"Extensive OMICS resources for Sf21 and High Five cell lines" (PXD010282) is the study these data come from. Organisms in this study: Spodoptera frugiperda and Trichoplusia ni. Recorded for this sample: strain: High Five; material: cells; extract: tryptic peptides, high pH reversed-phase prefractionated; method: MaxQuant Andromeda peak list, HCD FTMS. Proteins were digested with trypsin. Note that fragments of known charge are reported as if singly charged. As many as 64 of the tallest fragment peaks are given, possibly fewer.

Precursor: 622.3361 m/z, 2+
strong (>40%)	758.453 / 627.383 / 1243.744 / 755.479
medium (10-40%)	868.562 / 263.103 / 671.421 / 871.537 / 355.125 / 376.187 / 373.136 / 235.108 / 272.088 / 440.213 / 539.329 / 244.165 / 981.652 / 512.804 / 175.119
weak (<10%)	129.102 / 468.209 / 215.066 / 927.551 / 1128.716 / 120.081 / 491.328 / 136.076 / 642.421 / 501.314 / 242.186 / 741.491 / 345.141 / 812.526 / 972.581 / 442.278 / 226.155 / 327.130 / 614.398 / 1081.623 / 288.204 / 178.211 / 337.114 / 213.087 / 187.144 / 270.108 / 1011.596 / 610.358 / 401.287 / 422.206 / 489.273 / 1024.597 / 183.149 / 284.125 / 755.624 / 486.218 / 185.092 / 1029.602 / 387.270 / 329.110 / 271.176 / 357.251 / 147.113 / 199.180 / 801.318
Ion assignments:
mz,ion
175.119,y(1) +R
288.204,y(2) +L
387.270,y(3) +V
501.314,y(4) +N
614.398,y(5) +L
671.421,y(6) +G
758.453,y(7) +S
871.537,y(8) +I
972.581,y(9) +T
1029.602,y(10) +G
215.066,b(2) +(fo)-DA
272.088,b(3) +G
373.136,b(4) +T
486.218,b(5) +I
271.176,y(2)-17
1011.596,y(10)-18
355.125,b(4)-18
468.209,b(5)-18
345.141,a(4)
Sequences that fit:
- (fo)-DAGTISGLNVLR - strong, 85%
Modified residues: formylation on the N-terminus | Elemental formula: C52H90N16O19 | Share of listed intensity explained: 39% | Backbone bonds with an ion: 10 of 11 | Precursor neutral mass: 1242.658 Da | Order taken from the database: D1-A2